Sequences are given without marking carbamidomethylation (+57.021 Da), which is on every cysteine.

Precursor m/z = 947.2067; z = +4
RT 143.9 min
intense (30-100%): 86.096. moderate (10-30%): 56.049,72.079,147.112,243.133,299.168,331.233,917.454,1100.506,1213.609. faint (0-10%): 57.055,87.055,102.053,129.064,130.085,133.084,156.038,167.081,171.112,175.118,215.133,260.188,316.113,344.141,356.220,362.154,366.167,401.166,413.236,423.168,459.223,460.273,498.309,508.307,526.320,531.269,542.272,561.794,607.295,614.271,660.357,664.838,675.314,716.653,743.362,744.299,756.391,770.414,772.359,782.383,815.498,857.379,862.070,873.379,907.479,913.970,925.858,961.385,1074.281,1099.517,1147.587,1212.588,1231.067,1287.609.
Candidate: ELLGLDDIDDILGQIDEAAEM(+15.99)NVEQLEQEAEAIK
Estimated probability: 90%
Other candidates: none
Modified residues: oxidation on M21
Theoretical neutral mass: 3784.8088 Da
Precursor mass error: -2.9 ppm
Cleavages seen: 12 of 33
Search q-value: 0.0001
From protein: Phosphoesterase (hflC, I3R2N0)
Residues: 314-347
Protein's organism: Haloferax mediterranei
Measured neutral mass: 3784.798 Da
Order not fixed by the main ion series: E1-L2, D6-D10, G13-L26, E27-Q28, E29-A30, A32-I33
Peak identities:
147.112	y1
331.233	y3
460.273	y4
660.357	y6
917.454	y8
1231.067	y22++
1287.609	y23++
243.133	b2
356.220	b3
413.236	b4
526.320	b5
1099.517	b10
1212.588	b11
130.085	y1-NH3
770.414	y7-H2O
508.307	b5-H2O
102.053	a1
171.112	int. LG
299.168	int. LGQ
316.113	int. DEA
344.141	int. LDD
401.166	int. GLDD
72.079	V immonium
86.096	L/I immonium
87.055	N immonium

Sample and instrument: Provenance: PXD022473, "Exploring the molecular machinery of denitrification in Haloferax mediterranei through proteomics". The sample under study is from Haloferax mediterranei ATCC 33500. Recorded for this sample: strain: R-4 (ATCC 33500); material: membrane fraction (detergent micelles); genotype: wild type; treatment: anaerobic with 50 mM nitrate (denitrifying); time: 6 days anaerobic incubation; medium: 20% salt water with 0.5% yeast extract; extract: Triton X-100 solubilised membrane proteins; method: reversed-phase peptide LC, positive ESI QTOF, Auto MS/MS. Proteins were cut into peptides with trypsin. Ion dissociation was performed by CID.